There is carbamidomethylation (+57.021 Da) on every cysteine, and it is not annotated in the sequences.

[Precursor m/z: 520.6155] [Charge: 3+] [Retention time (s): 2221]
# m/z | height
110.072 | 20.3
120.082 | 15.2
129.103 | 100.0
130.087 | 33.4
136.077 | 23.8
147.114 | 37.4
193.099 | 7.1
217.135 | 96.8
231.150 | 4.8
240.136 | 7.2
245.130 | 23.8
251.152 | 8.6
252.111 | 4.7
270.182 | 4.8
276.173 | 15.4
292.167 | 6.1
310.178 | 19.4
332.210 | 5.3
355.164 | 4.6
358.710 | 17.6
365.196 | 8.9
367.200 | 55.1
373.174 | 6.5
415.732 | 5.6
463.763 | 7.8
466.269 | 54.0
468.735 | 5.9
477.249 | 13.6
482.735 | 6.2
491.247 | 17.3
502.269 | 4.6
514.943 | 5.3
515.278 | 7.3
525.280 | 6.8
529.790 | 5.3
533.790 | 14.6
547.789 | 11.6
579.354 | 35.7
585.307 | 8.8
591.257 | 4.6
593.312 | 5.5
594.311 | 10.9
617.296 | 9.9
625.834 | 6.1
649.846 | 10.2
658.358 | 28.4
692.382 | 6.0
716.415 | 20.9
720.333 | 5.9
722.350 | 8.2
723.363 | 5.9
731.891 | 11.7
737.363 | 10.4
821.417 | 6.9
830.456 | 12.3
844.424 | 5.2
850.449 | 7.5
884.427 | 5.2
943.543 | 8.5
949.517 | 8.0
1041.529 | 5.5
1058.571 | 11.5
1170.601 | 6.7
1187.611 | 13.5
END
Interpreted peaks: 147.114: y1 | 310.178: y2 | 367.200: y3 | 466.269: y4 | 579.354: y5 | 716.415: y6 | 358.710: y6^2+ | 830.456: y7 | 415.732: y7^2+ | 943.543: y8 | 1058.571: y9 | 529.790: y9^2+ | 1187.611: y10 | 594.311: y10^2+ | 658.358: y11^2+ | 731.891: y12^2+ | 245.130: b2 | 502.269: b4 | 617.296: b5 | 844.424: b7 | 491.247: b8^2+ | 547.789: b9^2+ | 625.834: b11^2+ | 129.103: y1-18 | 130.087: y1-17 | 292.167: y2-18 | 463.763: y8-17^2+ | 585.307: y10-18^2+ | 649.846: y11-17^2+ | 482.735: b8-17^2+ | 217.135: a2 | 514.943: precursor-17^3+ | 251.152: int(HL) | 252.111: int(NH) | 270.182: int(LVG) | 276.173: int(FK) | 355.164: int(KED-18) | 365.196: int(LNH) | 373.174: int(KED) | 110.072: H immonium | 120.082: F immonium | 136.077: Y immonium | 515.278: precursor-17^3+ isotope
Plausible peptides: {"PFKEDLNHLVGYK": 0.99}
Modified residues: none; Formula: C73H110N18O20; Theoretical neutral mass: 1558.8144 Da; Matched intensity: 84%; Backbone bonds with an ion: 12 of 12; Taxon: Homo sapiens; Observed mass: 1558.825 Da

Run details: The sample analysed here came from Homo sapiens. Fragmentation | HCD.